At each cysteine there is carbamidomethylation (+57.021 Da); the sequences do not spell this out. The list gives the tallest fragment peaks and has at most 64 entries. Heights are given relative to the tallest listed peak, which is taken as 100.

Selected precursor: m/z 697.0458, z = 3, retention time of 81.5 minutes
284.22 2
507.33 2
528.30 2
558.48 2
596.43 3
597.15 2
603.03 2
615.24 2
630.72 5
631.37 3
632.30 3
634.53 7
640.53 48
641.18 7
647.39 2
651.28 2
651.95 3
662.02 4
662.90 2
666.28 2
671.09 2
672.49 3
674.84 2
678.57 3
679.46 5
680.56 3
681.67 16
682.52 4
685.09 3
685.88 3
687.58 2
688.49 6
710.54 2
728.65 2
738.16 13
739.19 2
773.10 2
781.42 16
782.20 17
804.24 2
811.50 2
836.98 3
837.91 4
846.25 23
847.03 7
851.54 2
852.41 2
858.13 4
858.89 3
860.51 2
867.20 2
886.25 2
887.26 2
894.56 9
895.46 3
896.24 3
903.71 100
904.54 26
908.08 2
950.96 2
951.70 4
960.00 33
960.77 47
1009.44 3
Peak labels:
mz,ion
681.67,y(11)++
738.16,y(12)++ +L
781.42,y(13)++ +S
846.25,y(14)++ +E
903.71,y(15)++ +D
960.00,y(16)++ +I
640.53,y(16)+++
528.30,b(5)
615.24,b(6) +S
851.54,b(15)++
894.56,y(15)-H2O++
Interpretation: GLIDESLTCQDKVELIKK
Estimated confidence: high, 99%
Modified residues: only the fixed ones
Formula: C90H157N23O31S
Theoretical neutral mass: 2088.1137 Da
Error: +0.9 ppm
Matched intensity: 53%
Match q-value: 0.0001
From protein: Sigma factor sigB regulation protein (rsbU, A0A0H3KE27)
Taxon: Staphylococcus aureus
Precursor neutral mass: 2088.116 Da
Order taken from the database: G1-L2, T8-L15, I16-K18

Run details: Sample source (organism): Staphylococcus aureus subsp. aureus str. Newman. Sample details: strain: Newman; material: cells; medium: chemically defined medium without methionine; treatment: methionine addition after methionine deprivation; dose: 10 mM methionine; time: 240 min after methionine addition; method: Orbitrap Elite, label-free. Cleavage enzyme: trypsin. Fragmentation | CID. Low-resolution MS/MS; allow 0.5 m/z on fragment masses.